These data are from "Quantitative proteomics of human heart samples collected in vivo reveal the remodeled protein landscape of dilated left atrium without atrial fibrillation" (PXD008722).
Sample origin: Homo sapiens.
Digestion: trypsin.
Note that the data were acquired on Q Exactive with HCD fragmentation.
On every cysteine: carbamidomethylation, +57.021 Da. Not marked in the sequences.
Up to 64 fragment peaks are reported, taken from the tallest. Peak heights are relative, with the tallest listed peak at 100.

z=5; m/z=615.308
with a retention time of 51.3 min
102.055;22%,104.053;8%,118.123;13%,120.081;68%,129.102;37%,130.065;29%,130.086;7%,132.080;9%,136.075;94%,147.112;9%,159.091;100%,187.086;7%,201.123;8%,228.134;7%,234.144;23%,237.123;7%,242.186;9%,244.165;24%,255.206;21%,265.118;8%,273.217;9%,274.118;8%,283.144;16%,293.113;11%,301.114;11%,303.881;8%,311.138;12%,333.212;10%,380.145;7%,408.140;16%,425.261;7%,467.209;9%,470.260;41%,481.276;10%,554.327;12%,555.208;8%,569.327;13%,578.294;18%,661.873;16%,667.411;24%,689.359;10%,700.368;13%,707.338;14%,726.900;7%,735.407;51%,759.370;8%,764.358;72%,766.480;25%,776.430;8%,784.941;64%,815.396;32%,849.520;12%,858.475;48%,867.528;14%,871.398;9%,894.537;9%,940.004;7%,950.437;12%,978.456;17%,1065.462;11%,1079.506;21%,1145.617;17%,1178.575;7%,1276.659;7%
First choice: LKKPDQAIKGDQFVFYEDWGENMVSK - 0.99
Modified residues: none
Intensity explained: 64%
Bonds covered: 15 of 25
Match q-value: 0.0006
Protein: Acylamino-acid-releasing enzyme (APEH, P13798)
Protein positions: 194-219
Organism: Homo sapiens
Measured neutral mass: 3071.504 Da
Peak labels: 159.091 [Imm-W] | 136.075 [Imm-Y] | 764.358 [y7] | 120.081 [Imm-F] | 784.941 [b14(2+)] | 735.407 [b13(2+)] | 858.475 [b15(2+)] | 129.102 [y1-H2O] | 234.144 [y2] | 102.055 [Imm-E] | 578.294 [y5] | 283.144 [internal FY-CO] | 661.873 [b12(2+)] | 408.140 [internal YED] | 707.338 [y6] | 950.437 [y8] | 311.138 [internal FY] | 301.114 [internal GDQ] | 1065.462 [y9] | 293.113 [internal YE] | 333.212 [y3] | 894.537 [b8] | 242.186 [b2] | 147.112 [y1] | 467.209 [y8-NH3(2+)] | 776.430 [b14-NH3(2+)] | 555.208 [internal FYED] | 104.053 [Imm-M] | 265.118 [internal YE-CO] | 940.004 [b16(2+)] | 130.086 [y1-NH3] | 726.900 [b13-NH3(2+)]